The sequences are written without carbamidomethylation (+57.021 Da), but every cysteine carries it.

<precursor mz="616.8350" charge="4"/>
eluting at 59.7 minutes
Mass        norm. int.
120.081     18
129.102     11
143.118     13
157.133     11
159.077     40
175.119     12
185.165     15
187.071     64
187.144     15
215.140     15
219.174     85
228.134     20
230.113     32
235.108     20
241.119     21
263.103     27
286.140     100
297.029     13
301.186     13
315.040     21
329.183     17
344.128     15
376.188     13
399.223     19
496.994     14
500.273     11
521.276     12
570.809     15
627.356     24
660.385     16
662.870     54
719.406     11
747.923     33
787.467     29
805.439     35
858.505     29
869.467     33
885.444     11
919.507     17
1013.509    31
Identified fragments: [(159.077, "a2"), (175.119, "y1"), (187.071, "b2"), (187.144, "internal-LT-CO"), (215.140, "internal-LT"), (228.134, "internal-VQ"), (230.113, "internal-TGA"), (286.140, "b3"), (329.183, "internal-TGAV"), (399.223, "b4"), (500.273, "b5"), (521.276, "y9++"), (570.809, "y10++"), (627.356, "y11++"), (662.870, "y12++"), (719.406, "y13++"), (747.923, "y14++"), (805.439, "y15++"), (869.467, "y16++"), (885.444, "y8")]
Proposed sequence: DAVLTGAVQN[Deamidated]GLALVRPPGHHGQR 0.98
Monoisotopic mass: 2463.3095 Da; Precursor mass error: +0.6 ppm; Share of listed intensity explained: 57%; Bond coverage: 14 of 23; Protein match: Polyamine deacetylase HDAC10 (HDAC10, Q969S8); Residues whose order the peaks leave open: D1-A2, G6-V8, P17-Q23

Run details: Organism: Homo sapiens. Fragmentation by HCD.